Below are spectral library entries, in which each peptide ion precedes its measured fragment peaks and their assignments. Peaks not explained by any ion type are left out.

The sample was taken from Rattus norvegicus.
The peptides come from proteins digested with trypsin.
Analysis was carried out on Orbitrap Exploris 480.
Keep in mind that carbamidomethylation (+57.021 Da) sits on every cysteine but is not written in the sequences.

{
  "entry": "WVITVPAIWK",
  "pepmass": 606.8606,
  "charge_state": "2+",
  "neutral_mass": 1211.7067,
  "msms": [[129.102, 34, "y1-H2O"], [147.113, 20, "y1"], [159.092, 59, "immonium W"], [258.160, 100, "a2"], [282.181, 28, "int PAI"], [286.155, 40, "b2"], [333.193, 38, "y2"], [446.277, 10, "y3"], [464.289, 8, "y8++"], [468.261, 11, "int PAIW"], [614.365, 70, "y5"], [713.434, 15, "y6"], [814.481, 17, "y7"], [927.567, 35, "y8"], [1026.636, 8, "y9"]]
}
ID confidence: good, 85%
Not ruled out: WVLTVPAIWK (speculative, 15%)

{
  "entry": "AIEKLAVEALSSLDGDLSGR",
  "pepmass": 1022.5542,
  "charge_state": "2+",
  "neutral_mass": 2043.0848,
  "msms": [[157.134, 36, "a2"], [175.119, 65, "y1"], [185.128, 41, "b2"], [240.134, 92, "int LSG-H2O"], [258.145, 42, "int LSG"], [432.256, 32, "y4"], [537.340, 49, "b5-H2O"], [555.350, 45, "b5"], [604.306, 70, "y6"], [626.388, 43, "b6"], [725.458, 31, "b7"], [919.442, 32, "y9"], [1006.477, 85, "y10"], [1119.565, 39, "y11"], [1190.601, 73, "y12"], [1319.646, 88, "y13"], [1418.713, 65, "y14"], [1472.731, 35, "y15-NH3"], [1489.747, 100, "y15"], [1602.837, 36, "y16"]]
}
ID confidence: firm, 99%

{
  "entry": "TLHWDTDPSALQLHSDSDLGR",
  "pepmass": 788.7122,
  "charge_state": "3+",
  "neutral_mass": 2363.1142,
  "msms": [[159.092, 16, "immonium W"], [175.119, 32, "y1"], [187.144, 17, "a2"], [256.130, 10, "int PSA"], [345.224, 44, "y3"], [352.198, 69, "b3"], [547.284, 21, "y5"], [662.309, 16, "y6"], [717.335, 32, "y19+++"], [748.377, 62, "y14++"], [886.400, 100, "y8"], [999.478, 37, "y9"], [1124.498, 15, "b10"], [1127.546, 38, "y10"], [1240.624, 21, "y11"], [1311.660, 10, "y12"], [1495.744, 14, "y14"], [1711.820, 10, "y16"], [1826.854, 13, "y17"], [2012.925, 18, "y18"]]
}
ID confidence: firm, 99%

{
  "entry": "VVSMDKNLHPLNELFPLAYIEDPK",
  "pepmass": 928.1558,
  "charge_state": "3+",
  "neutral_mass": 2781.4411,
  "msms": [[120.081, 18, "immonium F"], [129.102, 32, "y1-H2O"], [136.076, 16, "immonium Y"], [147.113, 15, "y1"], [171.149, 76, "a2"], [183.149, 19, "int PL-CO"], [199.144, 31, "b2"], [211.144, 11, "int PL"], [228.134, 6, "int NL"], [244.093, 15, "int NE"], [244.165, 100, "y2"], [282.181, 18, "int PLA"], [286.176, 16, "b3"], [325.188, 10, "int PLN"], [357.177, 15, "int LNE"], [359.193, 6, "y3"], [445.244, 13, "int PLAY"], [454.230, 20, "int PLNE"], [488.235, 9, "y4"], [558.329, 6, "int PLAYI"], [567.312, 8, "int PLNEL"], [764.384, 7, "y6"], [774.384, 6, "b7"], [835.422, 14, "y7"], [887.470, 9, "b8"], [996.534, 12, "y17-NH3++"], [1024.526, 32, "b9"], [1045.556, 54, "y9"], [1192.625, 13, "y10"], [1305.701, 9, "y11"], [1477.740, 15, "b13"], [1590.831, 7, "b14"], [1737.905, 8, "b15"], [1758.938, 8, "y15"]]
}
ID confidence: firm, 99%